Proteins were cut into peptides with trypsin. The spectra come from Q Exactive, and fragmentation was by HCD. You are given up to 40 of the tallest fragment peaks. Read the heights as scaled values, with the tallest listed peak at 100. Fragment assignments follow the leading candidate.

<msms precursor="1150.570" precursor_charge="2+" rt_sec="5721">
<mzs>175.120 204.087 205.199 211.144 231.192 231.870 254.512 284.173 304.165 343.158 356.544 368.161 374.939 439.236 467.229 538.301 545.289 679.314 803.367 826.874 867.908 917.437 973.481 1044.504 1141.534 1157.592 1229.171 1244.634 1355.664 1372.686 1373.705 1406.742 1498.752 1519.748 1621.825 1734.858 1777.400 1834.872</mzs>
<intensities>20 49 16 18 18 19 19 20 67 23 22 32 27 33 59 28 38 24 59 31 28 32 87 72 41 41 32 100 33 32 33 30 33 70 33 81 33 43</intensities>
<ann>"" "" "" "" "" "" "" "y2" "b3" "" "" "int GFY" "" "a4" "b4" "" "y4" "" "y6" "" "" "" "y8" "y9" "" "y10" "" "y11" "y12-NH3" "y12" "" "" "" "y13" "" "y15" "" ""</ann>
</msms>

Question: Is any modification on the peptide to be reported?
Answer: Negative.

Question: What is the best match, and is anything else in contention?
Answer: VGFYVNTFQSIAGLEENFHK
Est. probability: 0.99
Could also be: n/a